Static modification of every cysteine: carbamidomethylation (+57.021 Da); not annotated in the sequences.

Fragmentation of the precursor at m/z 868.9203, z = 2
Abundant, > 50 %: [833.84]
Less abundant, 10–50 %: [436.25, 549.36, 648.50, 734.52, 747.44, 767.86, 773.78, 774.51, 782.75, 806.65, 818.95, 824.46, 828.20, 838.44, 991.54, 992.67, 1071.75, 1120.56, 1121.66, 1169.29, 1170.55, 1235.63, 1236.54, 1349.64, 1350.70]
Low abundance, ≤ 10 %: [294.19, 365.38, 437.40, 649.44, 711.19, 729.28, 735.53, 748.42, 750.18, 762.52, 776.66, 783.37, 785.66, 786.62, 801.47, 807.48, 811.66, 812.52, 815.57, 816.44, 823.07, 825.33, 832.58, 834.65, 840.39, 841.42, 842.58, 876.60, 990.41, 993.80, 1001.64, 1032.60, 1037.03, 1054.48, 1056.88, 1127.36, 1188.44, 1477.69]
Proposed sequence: ATSGANDEDEVVIAAFK
Chance of being right: 0.99
Other candidates: n/a
Molecular formula: C74H117N19O29
Theoretical neutral mass: 1735.8265 Da
Precursor error: -0.2 ppm
Bond coverage: 13 of 16
Neutral mass: 1735.826 Da
Specificity: one end was not made by the enzyme
Assignments: y2 (294.19), y4 (436.25), y5 (549.36), y6 (648.50), y7 (747.44), y8 (876.60), y9 (991.54), y10 (1120.56), y11 (1235.63), y12 (1349.64), y14 (1477.69), y15 2+ (783.37), y16 2+ (833.84), b10 (990.41), b12 (1188.44), y16-H2O 2+ (824.46), b8-NH3 (729.28), b12-H2O (1170.55), y4 M+1 (437.40), y6 M+1 (649.44), y7 M+1 (748.42), y9 M+1 (992.67), y10 M+1 (1121.66), y11 M+1 (1236.54), y12 M+1 (1350.70)

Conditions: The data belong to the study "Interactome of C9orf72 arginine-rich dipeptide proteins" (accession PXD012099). Species sampled: Drosophila melanogaster. Recorded for this sample: material: brain (adult neurons); genotype: elavGS-driven polyPR (90-100 repeats) with GSTAP tag; treatment: bait: polyPR; extract: tandem affinity purification (GSTAP). Cleaved with trypsin. The peptide ions were fragmented by CID; the mass spectrometer was LTQ Orbitrap Velos. Fragment tolerance: 0.5 m/z.